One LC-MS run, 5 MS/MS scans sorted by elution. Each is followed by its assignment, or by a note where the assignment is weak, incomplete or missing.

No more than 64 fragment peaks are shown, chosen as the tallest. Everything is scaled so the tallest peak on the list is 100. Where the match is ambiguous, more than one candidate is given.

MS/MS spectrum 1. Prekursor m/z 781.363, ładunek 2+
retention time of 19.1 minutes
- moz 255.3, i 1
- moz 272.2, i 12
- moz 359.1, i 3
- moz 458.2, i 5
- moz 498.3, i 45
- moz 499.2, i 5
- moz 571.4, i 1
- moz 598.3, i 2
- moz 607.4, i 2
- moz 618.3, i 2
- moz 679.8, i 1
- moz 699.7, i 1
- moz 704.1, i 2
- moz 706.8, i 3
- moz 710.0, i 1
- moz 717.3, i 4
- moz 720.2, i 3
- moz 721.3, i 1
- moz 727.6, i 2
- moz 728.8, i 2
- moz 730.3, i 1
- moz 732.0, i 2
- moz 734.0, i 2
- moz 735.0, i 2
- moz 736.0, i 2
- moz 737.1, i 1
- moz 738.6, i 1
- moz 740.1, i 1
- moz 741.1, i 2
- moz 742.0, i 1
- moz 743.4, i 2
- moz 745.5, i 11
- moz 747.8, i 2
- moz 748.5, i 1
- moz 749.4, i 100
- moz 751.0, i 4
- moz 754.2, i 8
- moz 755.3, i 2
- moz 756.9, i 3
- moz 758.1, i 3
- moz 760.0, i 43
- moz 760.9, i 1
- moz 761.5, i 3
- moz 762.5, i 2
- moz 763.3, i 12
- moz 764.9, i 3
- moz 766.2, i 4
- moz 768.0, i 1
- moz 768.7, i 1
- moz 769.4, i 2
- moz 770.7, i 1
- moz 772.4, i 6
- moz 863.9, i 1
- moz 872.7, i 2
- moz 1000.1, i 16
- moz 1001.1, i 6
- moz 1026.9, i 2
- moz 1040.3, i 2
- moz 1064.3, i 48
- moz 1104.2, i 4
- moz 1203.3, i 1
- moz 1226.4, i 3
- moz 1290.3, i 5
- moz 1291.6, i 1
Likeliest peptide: (+229.16)-EVPM(+15.99)C(+57.02)SDPEPR
Estimated confidence: highly likely
Molecular formula: C61[13C]4H105N16[15N]O23S2
Theoretical neutral mass: 1560.7115 Da
Backbone bonds with an ion: 4 of 10
Species: Homo sapiens
Observed mass: 1560.711 Da
Residues whose order the peaks leave open: P3-D7, P8-E9, P10-R11
Ions assigned:
- moz 255.3, i 1, label ?
- moz 272.2, i 12, label y2
- moz 359.1, i 3, label b1
- moz 458.2, i 5, label b2
- moz 498.3, i 45, label y4
- moz 499.2, i 5, label y4 13C
- moz 571.4, i 1, label ?
- moz 598.3, i 2, label ?
- moz 607.4, i 2, label ?
- moz 618.3, i 2, label ?
- moz 679.8, i 1, label ?
- moz 699.7, i 1, label ?
- moz 704.1, i 2, label ?
- moz 706.8, i 3, label ?
- moz 710.0, i 1, label ?
- moz 717.3, i 4, label ?
- moz 720.2, i 3, label ?
- moz 721.3, i 1, label ?
- moz 727.6, i 2, label ?
- moz 728.8, i 2, label ?
- moz 730.3, i 1, label ?
- moz 732.0, i 2, label ?
- moz 734.0, i 2, label ?
- moz 735.0, i 2, label ?
- moz 736.0, i 2, label ?
- moz 737.1, i 1, label ?
- moz 738.6, i 1, label ?
- moz 740.1, i 1, label ?
- moz 741.1, i 2, label ?
- moz 742.0, i 1, label ?
- moz 743.4, i 2, label ?
- moz 745.5, i 11, label ?
- moz 747.8, i 2, label ?
- moz 748.5, i 1, label ?
- moz 749.4, i 100, label ?
- moz 751.0, i 4, label ?
- moz 754.2, i 8, label ?
- moz 755.3, i 2, label ?
- moz 756.9, i 3, label ?
- moz 758.1, i 3, label ?
- moz 760.0, i 43, label ?
- moz 760.9, i 1, label ?
- moz 761.5, i 3, label ?
- moz 762.5, i 2, label ?
- moz 763.3, i 12, label ?
- moz 764.9, i 3, label ?
- moz 766.2, i 4, label ?
- moz 768.0, i 1, label ?
- moz 768.7, i 1, label ?
- moz 769.4, i 2, label ?
- moz 770.7, i 1, label ?
- moz 772.4, i 6, label parent-H2O 2+
- moz 863.9, i 1, label ?
- moz 872.7, i 2, label ?
- moz 1000.1, i 16, label ?
- moz 1001.1, i 6, label ?
- moz 1026.9, i 2, label ?
- moz 1040.3, i 2, label ?
- moz 1064.3, i 48, label b7
- moz 1104.2, i 4, label y9
- moz 1203.3, i 1, label ?
- moz 1226.4, i 3, label ?
- moz 1290.3, i 5, label b9
- moz 1291.6, i 1, label ?

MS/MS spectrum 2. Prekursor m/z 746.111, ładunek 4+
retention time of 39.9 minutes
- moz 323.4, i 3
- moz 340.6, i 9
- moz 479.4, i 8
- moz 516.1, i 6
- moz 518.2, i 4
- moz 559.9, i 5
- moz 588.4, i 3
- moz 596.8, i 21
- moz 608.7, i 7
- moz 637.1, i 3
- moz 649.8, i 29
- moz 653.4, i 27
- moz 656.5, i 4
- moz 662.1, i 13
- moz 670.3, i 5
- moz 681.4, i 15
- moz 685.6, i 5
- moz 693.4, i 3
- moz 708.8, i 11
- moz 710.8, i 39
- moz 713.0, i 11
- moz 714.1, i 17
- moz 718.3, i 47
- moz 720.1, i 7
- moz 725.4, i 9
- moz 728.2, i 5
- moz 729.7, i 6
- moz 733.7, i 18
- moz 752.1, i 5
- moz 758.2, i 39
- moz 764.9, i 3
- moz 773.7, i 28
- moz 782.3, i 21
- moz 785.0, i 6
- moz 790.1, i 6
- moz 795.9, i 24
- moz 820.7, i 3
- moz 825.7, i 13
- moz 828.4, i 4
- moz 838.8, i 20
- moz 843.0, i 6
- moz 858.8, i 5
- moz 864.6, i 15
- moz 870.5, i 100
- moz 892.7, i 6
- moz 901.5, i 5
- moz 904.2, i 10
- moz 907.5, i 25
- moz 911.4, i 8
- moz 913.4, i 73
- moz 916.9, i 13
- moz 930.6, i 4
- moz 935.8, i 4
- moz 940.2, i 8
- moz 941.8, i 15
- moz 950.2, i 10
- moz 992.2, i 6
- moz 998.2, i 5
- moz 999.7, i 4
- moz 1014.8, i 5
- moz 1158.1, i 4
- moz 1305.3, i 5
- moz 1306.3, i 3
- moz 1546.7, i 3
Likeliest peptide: (+229.16)-SSPAVRAAGGGGGGGGGGGGGGGGGGVGGGGAGGGAGGGR
Estimated confidence: about even
Observed mass: 2980.415 Da
Ions assigned:
- moz 323.4, i 3, label ?
- moz 340.6, i 9, label ?
- moz 479.4, i 8, label ?
- moz 516.1, i 6, label ?
- moz 518.2, i 4, label ?
- moz 559.9, i 5, label ?
- moz 588.4, i 3, label y8
- moz 596.8, i 21, label ?
- moz 608.7, i 7, label ?
- moz 637.1, i 3, label ?
- moz 649.8, i 29, label ?
- moz 653.4, i 27, label b5-H2O
- moz 656.5, i 4, label ?
- moz 662.1, i 13, label ?
- moz 670.3, i 5, label ?
- moz 681.4, i 15, label ?
- moz 685.6, i 5, label ?
- moz 693.4, i 3, label y21 2+
- moz 708.8, i 11, label ?
- moz 710.8, i 39, label ?
- moz 713.0, i 11, label ?
- moz 714.1, i 17, label ?
- moz 718.3, i 47, label ?
- moz 720.1, i 7, label ?
- moz 725.4, i 9, label ?
- moz 728.2, i 5, label ?
- moz 729.7, i 6, label ?
- moz 733.7, i 18, label ?
- moz 752.1, i 5, label ?
- moz 758.2, i 39, label ?
- moz 764.9, i 3, label ?
- moz 773.7, i 28, label ?
- moz 782.3, i 21, label ?
- moz 785.0, i 6, label ?
- moz 790.1, i 6, label ?
- moz 795.9, i 24, label ?
- moz 820.7, i 3, label ?
- moz 825.7, i 13, label ?
- moz 828.4, i 4, label ?
- moz 838.8, i 20, label ?
- moz 843.0, i 6, label ?
- moz 858.8, i 5, label ?
- moz 864.6, i 15, label y27 2+
- moz 870.5, i 100, label y13-NH3 or a7
- moz 892.7, i 6, label ?
- moz 901.5, i 5, label ?
- moz 904.2, i 10, label b23-H2O 2+
- moz 907.5, i 25, label ?
- moz 911.4, i 8, label ?
- moz 913.4, i 73, label b23 2+
- moz 916.9, i 13, label ?
- moz 930.6, i 4, label ?
- moz 935.8, i 4, label ?
- moz 940.2, i 8, label ?
- moz 941.8, i 15, label b24 2+
- moz 950.2, i 10, label y30 2+
- moz 992.2, i 6, label ?
- moz 998.2, i 5, label ?
- moz 999.7, i 4, label ?
- moz 1014.8, i 5, label ?
- moz 1158.1, i 4, label ?
- moz 1305.3, i 5, label ?
- moz 1306.3, i 3, label ?
- moz 1546.7, i 3, label ?

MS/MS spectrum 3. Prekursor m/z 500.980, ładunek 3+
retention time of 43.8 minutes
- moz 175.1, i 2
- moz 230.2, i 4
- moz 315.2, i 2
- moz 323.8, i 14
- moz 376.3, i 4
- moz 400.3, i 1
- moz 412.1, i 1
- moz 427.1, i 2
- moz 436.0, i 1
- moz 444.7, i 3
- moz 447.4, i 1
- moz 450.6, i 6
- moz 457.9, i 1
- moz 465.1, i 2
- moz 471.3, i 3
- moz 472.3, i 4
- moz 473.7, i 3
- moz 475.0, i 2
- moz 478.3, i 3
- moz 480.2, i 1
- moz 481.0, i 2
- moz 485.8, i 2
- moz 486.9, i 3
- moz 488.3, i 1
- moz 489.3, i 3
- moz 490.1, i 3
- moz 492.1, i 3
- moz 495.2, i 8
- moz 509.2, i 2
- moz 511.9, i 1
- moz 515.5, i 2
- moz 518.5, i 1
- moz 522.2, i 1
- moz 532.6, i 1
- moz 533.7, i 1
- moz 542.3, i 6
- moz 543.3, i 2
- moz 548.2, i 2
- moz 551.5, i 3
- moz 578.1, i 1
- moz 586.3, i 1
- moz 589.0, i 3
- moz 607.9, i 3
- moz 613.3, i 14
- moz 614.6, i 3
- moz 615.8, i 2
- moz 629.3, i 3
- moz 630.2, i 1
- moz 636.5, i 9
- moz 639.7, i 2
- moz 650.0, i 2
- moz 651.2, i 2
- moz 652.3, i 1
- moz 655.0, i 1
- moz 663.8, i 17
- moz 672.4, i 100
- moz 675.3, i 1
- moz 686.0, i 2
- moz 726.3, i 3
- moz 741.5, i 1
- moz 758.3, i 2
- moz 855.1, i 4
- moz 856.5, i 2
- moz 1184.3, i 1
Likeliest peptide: (+229.16)-GLAAALENK(+229.16)R
Estimated confidence: almost certain
Molecular formula: C60[13C]8H119N17[15N]2O18
Theoretical neutral mass: 1499.9190 Da
Backbone bonds with an ion: 8 of 9
Species: Homo sapiens
Observed mass: 1499.918 Da
Residues whose order the peaks leave open: N8-K9
Ions assigned:
- moz 175.1, i 2, label ?
- moz 230.2, i 4, label ?
- moz 315.2, i 2, label ?
- moz 323.8, i 14, label y3 2+
- moz 376.3, i 4, label ?
- moz 400.3, i 1, label ?
- moz 412.1, i 1, label ?
- moz 427.1, i 2, label ?
- moz 436.0, i 1, label ?
- moz 444.7, i 3, label y5 2+
- moz 447.4, i 1, label ?
- moz 450.6, i 6, label ?
- moz 457.9, i 1, label ?
- moz 465.1, i 2, label ?
- moz 471.3, i 3, label b3
- moz 472.3, i 4, label ?
- moz 473.7, i 3, label ?
- moz 475.0, i 2, label ?
- moz 478.3, i 3, label ?
- moz 480.2, i 1, label ?
- moz 481.0, i 2, label ?
- moz 485.8, i 2, label ?
- moz 486.9, i 3, label ?
- moz 488.3, i 1, label ?
- moz 489.3, i 3, label ?
- moz 490.1, i 3, label ?
- moz 492.1, i 3, label ?
- moz 495.2, i 8, label ?
- moz 509.2, i 2, label ?
- moz 511.9, i 1, label ?
- moz 515.5, i 2, label ?
- moz 518.5, i 1, label ?
- moz 522.2, i 1, label ?
- moz 532.6, i 1, label ?
- moz 533.7, i 1, label ?
- moz 542.3, i 6, label b4
- moz 543.3, i 2, label b4 13C
- moz 548.2, i 2, label ?
- moz 551.5, i 3, label y8 2+
- moz 578.1, i 1, label ?
- moz 586.3, i 1, label ?
- moz 589.0, i 3, label ?
- moz 607.9, i 3, label y9 2+
- moz 613.3, i 14, label b5
- moz 614.6, i 3, label ?
- moz 615.8, i 2, label ?
- moz 629.3, i 3, label y3-NH3
- moz 630.2, i 1, label y3-NH3 13C
- moz 636.5, i 9, label ?
- moz 639.7, i 2, label ?
- moz 650.0, i 2, label ?
- moz 651.2, i 2, label ?
- moz 652.3, i 1, label ?
- moz 655.0, i 1, label ?
- moz 663.8, i 17, label b9 2+
- moz 672.4, i 100, label ?
- moz 675.3, i 1, label ?
- moz 686.0, i 2, label ?
- moz 726.3, i 3, label b6
- moz 741.5, i 1, label ?
- moz 758.3, i 2, label y4-NH3
- moz 855.1, i 4, label ?
- moz 856.5, i 2, label ?
- moz 1184.3, i 1, label ?

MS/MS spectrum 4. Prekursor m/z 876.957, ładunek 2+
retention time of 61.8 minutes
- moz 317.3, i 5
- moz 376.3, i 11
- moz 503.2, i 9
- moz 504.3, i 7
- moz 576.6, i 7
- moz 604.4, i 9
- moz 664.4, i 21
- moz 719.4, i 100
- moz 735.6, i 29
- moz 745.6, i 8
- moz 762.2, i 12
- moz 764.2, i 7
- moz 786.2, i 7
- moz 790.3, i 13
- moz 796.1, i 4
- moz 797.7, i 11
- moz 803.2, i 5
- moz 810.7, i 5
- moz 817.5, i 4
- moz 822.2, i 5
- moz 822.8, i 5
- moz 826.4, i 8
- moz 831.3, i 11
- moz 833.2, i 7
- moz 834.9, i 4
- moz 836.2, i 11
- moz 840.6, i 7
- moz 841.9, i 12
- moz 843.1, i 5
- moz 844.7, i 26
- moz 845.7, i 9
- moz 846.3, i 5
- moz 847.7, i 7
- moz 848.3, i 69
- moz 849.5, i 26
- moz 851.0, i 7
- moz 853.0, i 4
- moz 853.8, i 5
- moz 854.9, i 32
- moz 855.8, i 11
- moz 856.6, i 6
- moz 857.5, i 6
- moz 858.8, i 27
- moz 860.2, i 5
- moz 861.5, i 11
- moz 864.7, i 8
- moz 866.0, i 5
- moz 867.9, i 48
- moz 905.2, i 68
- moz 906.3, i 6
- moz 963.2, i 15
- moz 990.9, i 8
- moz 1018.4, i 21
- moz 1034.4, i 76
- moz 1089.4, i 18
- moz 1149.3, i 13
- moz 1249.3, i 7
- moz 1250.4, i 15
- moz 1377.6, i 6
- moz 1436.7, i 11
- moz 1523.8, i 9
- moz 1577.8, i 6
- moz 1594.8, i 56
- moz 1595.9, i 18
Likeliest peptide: (+229.16)-SWTDADLAC(+57.02)QK(+229.16)
Estimated confidence: almost certain
Molecular formula: C70[13C]8H123N17[15N]2O24S
Theoretical neutral mass: 1751.8918 Da
Backbone bonds with an ion: 10 of 10
Species: Homo sapiens
Observed mass: 1751.899 Da
Residues whose order the peaks leave open: none
Ions assigned:
- moz 317.3, i 5, label b1
- moz 376.3, i 11, label y1
- moz 503.2, i 9, label b2
- moz 504.3, i 7, label ?
- moz 576.6, i 7, label ?
- moz 604.4, i 9, label b3
- moz 664.4, i 21, label y3
- moz 719.4, i 100, label b4
- moz 735.6, i 29, label y4
- moz 745.6, i 8, label ?
- moz 762.2, i 12, label a5
- moz 764.2, i 7, label ?
- moz 786.2, i 7, label ?
- moz 790.3, i 13, label b5
- moz 796.1, i 4, label ?
- moz 797.7, i 11, label ?
- moz 803.2, i 5, label ?
- moz 810.7, i 5, label ?
- moz 817.5, i 4, label ?
- moz 822.2, i 5, label ?
- moz 822.8, i 5, label ?
- moz 826.4, i 8, label ?
- moz 831.3, i 11, label y5-NH3
- moz 833.2, i 7, label ?
- moz 834.9, i 4, label ?
- moz 836.2, i 11, label ?
- moz 840.6, i 7, label ?
- moz 841.9, i 12, label ?
- moz 843.1, i 5, label ?
- moz 844.7, i 26, label ?
- moz 845.7, i 9, label ?
- moz 846.3, i 5, label ?
- moz 847.7, i 7, label ?
- moz 848.3, i 69, label y5
- moz 849.5, i 26, label ?
- moz 851.0, i 7, label ?
- moz 853.0, i 4, label ?
- moz 853.8, i 5, label ?
- moz 854.9, i 32, label ?
- moz 855.8, i 11, label ?
- moz 856.6, i 6, label ?
- moz 857.5, i 6, label ?
- moz 858.8, i 27, label ?
- moz 860.2, i 5, label ?
- moz 861.5, i 11, label ?
- moz 864.7, i 8, label ?
- moz 866.0, i 5, label ?
- moz 867.9, i 48, label parent-H2O 2+
- moz 905.2, i 68, label b6
- moz 906.3, i 6, label b6 13C
- moz 963.2, i 15, label y6
- moz 990.9, i 8, label ?
- moz 1018.4, i 21, label b7
- moz 1034.4, i 76, label y7
- moz 1089.4, i 18, label b8
- moz 1149.3, i 13, label y8
- moz 1249.3, i 7, label b9
- moz 1250.4, i 15, label y9
- moz 1377.6, i 6, label b10
- moz 1436.7, i 11, label y10
- moz 1523.8, i 9, label ?
- moz 1577.8, i 6, label ?
- moz 1594.8, i 56, label ?
- moz 1595.9, i 18, label ?

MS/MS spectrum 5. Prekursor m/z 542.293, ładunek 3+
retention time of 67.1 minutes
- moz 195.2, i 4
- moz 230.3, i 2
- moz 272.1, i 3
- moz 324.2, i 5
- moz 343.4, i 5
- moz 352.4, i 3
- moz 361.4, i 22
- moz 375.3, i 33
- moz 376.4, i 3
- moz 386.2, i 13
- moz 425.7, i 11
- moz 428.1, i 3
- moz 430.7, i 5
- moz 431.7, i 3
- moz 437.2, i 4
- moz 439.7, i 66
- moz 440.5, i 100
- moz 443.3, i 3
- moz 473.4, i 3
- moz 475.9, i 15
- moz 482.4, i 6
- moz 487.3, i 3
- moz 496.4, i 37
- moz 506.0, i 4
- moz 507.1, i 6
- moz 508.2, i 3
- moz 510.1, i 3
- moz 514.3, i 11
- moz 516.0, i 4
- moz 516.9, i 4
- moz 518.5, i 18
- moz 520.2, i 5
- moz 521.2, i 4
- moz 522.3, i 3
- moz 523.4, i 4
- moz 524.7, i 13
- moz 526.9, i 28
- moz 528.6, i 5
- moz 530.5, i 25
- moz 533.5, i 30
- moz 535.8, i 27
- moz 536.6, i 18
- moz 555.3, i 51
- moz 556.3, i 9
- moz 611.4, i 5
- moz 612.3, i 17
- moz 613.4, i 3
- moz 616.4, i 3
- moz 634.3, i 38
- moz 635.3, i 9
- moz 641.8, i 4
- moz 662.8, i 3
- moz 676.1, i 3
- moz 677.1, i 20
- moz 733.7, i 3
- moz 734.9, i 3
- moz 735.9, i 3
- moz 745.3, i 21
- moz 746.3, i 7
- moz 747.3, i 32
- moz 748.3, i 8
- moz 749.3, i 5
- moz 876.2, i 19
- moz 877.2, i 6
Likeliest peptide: (+229.16)-LPDGHELTFPNR
Estimated confidence: almost certain
Molecular formula: C70[13C]4H114N19[15N]O21
Theoretical neutral mass: 1623.8572 Da
Backbone bonds with an ion: 7 of 11
Species: Homo sapiens
Observed mass: 1623.857 Da
Residues whose order the peaks leave open: P2-D3, T8-F9, P10-R12
Ions assigned:
- moz 195.2, i 4, label ?
- moz 230.3, i 2, label ?
- moz 272.1, i 3, label y2-NH3
- moz 324.2, i 5, label ?
- moz 343.4, i 5, label b1
- moz 352.4, i 3, label ?
- moz 361.4, i 22, label ?
- moz 375.3, i 33, label b5 2+
- moz 376.4, i 3, label ?
- moz 386.2, i 13, label y3
- moz 425.7, i 11, label ?
- moz 428.1, i 3, label ?
- moz 430.7, i 5, label ?
- moz 431.7, i 3, label ?
- moz 437.2, i 4, label ?
- moz 439.7, i 66, label b6 2+
- moz 440.5, i 100, label ?
- moz 443.3, i 3, label ?
- moz 473.4, i 3, label ?
- moz 475.9, i 15, label ?
- moz 482.4, i 6, label ?
- moz 487.3, i 3, label ?
- moz 496.4, i 37, label b7 2+
- moz 506.0, i 4, label ?
- moz 507.1, i 6, label ?
- moz 508.2, i 3, label ?
- moz 510.1, i 3, label ?
- moz 514.3, i 11, label ?
- moz 516.0, i 4, label ?
- moz 516.9, i 4, label ?
- moz 518.5, i 18, label ?
- moz 520.2, i 5, label ?
- moz 521.2, i 4, label ?
- moz 522.3, i 3, label ?
- moz 523.4, i 4, label ?
- moz 524.7, i 13, label ?
- moz 526.9, i 28, label y9-H2O 2+
- moz 528.6, i 5, label ?
- moz 530.5, i 25, label ?
- moz 533.5, i 30, label ?
- moz 535.8, i 27, label y9 2+
- moz 536.6, i 18, label parent-H2O 3+
- moz 555.3, i 51, label b3
- moz 556.3, i 9, label b3 13C
- moz 611.4, i 5, label ?
- moz 612.3, i 17, label b4
- moz 613.4, i 3, label b4 13C
- moz 616.4, i 3, label ?
- moz 634.3, i 38, label y5
- moz 635.3, i 9, label y5 13C
- moz 641.8, i 4, label y11 2+
- moz 662.8, i 3, label ?
- moz 676.1, i 3, label ?
- moz 677.1, i 20, label ?
- moz 733.7, i 3, label ?
- moz 734.9, i 3, label ?
- moz 735.9, i 3, label ?
- moz 745.3, i 21, label ?
- moz 746.3, i 7, label ?
- moz 747.3, i 32, label y6
- moz 748.3, i 8, label y6 13C
- moz 749.3, i 5, label ?
- moz 876.2, i 19, label ?
- moz 877.2, i 6, label ?

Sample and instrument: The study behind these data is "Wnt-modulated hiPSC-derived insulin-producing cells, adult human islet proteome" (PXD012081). Sample: Homo sapiens. Digest: trypsin. Tandem mass spectra were obtained on Orbitrap Fusion by means of CID fragmentation. Fragment masses are of low resolution, good to about 0.5 m/z.